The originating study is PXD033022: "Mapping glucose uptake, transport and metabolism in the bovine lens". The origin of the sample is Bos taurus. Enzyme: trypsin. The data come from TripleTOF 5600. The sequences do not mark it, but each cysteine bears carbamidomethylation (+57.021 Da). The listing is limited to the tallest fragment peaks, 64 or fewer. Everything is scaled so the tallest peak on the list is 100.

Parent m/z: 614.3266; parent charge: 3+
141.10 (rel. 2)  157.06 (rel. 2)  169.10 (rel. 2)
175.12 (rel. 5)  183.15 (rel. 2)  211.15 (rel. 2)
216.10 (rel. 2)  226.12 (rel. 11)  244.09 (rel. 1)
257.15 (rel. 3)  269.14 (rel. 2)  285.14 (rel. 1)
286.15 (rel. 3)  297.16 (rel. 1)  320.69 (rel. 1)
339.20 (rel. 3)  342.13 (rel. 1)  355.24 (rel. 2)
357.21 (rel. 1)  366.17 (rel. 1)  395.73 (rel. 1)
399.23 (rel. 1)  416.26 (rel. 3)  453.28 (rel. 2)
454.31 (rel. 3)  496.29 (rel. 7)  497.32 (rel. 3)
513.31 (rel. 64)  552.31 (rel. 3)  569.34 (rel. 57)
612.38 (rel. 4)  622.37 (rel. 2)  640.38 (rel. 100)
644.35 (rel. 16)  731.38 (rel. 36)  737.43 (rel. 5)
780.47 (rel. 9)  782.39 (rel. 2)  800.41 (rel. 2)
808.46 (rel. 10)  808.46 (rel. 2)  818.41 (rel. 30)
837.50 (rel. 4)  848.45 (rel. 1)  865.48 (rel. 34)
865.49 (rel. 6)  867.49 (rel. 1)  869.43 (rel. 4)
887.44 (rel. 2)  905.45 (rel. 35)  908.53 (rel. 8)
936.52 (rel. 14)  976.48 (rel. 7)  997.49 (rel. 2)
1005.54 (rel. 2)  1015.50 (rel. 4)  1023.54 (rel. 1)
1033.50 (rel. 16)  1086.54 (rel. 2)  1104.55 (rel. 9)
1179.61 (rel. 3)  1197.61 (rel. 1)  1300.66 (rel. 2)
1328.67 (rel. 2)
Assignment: RVVVDAPAGASSSMPLQR
Probability correct: 99%
Molecular formula: C77H133N25O25S
Share of listed intensity explained: 86%
Bonds covered: 14 of 17
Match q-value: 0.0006
What each peak is:
141.10	int(AP-CO)
169.10	int(AP)
175.12	y1
216.10	int(GAS)
226.12	int(PAG)
286.15	y2-NH3
320.69	b6^2+
355.24	b3
395.73	b8-H2O^2+
399.23	y3-NH3
416.26	y3
454.31	b4
496.29	y4-NH3
513.31	y4
552.31	b5-NH3
569.34	b5
612.38	a6
622.37	b6-H2O
640.38	b6
644.35	y5
731.38	y6
737.43	b7
780.47	a8
800.41	y7-H2O
808.46	b8
818.41	y7
848.45	b9-NH3
865.49	b9
887.44	y8-H2O
905.45	y8
908.53	a10
936.52	b10
976.48	y9
1005.54	b11-H2O
1015.50	y10-H2O
1023.54	b11
1033.50	y10
1086.54	y11-H2O
1104.55	y11
1179.61	b13-H2O
1197.61	b13
1300.66	a14
1328.67	b14